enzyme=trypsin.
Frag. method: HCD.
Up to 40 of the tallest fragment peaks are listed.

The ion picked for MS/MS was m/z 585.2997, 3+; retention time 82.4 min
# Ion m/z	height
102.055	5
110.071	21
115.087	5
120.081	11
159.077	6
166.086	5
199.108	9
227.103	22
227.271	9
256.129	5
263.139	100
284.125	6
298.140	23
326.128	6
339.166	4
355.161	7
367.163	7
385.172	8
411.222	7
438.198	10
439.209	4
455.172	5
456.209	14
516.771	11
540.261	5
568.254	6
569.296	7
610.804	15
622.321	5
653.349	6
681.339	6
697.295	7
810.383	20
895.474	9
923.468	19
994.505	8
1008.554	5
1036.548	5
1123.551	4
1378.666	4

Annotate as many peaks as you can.
ion	m/z
imm E	102.055
imm H	110.071
imm F	120.081
b2	159.077
y1	166.086
internal PE-CO	199.108
internal PE	227.103
b3	256.129
y2	263.139
internal GPE	284.125
internal PEA	298.140
internal HMG	326.128
internal GPEA	355.161
b4-H2O	367.163
b4	385.172
internal PEAI	411.222
b5-H2O	438.198
internal HMGL	439.209
internal EHMG	455.172
b5	456.209
b6	569.296
internal PEAILE	653.349
b13	1378.666

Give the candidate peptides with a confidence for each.
TGPEAILELEHMGLPF, 99%

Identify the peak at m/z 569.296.
Ion: b6. m/z: 569.296. Corresponds to the first 6 residues (TGPEAI), charge 1+.

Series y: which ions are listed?
y1 and y2.

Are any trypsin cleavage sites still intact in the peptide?
There are none.